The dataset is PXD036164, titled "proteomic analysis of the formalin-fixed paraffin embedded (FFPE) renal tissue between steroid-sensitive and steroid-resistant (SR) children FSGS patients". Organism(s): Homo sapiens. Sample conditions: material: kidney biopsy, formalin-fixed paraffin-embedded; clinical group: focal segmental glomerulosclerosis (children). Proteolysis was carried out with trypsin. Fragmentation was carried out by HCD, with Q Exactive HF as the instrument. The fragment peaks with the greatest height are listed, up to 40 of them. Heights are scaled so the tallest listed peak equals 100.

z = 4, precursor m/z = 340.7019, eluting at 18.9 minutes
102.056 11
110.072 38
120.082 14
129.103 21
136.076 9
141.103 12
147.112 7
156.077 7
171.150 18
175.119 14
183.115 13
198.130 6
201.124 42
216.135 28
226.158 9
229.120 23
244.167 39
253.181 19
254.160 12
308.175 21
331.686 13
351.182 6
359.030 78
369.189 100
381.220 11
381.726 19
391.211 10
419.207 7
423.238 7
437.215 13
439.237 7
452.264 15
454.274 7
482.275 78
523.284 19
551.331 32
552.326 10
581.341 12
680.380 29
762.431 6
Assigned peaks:
147.112	y1
244.167	y2
381.220	y3
452.264	y4
551.331	y5
680.380	y6
254.160	b2
369.189	b3
482.275	b4
581.341	b5
129.103	y1-18
331.686	y6-18(2+)
351.182	b3-18
201.124	DL-28 internal
229.120	DL internal
308.175	VAH internal
437.215	EVAH internal
102.056	Imm-E
110.072	Imm-H
ID: RPDLVVEVAHPK
Conf.: 0.99
Lower-ranked matches: none found
Mods: none
Elemental formula: C61H102N18O17
Error: +8.4 ppm
Explained intensity: 62%
Bond coverage: 10 of 11
Protein: Aspartate dehydrogenase domain-containing protein (ASPDH, A6ND91)
Residues: 67-78
Organism: Homo sapiens
Measured neutral mass: 1358.778 Da
Stretches of unproven order: R1-P2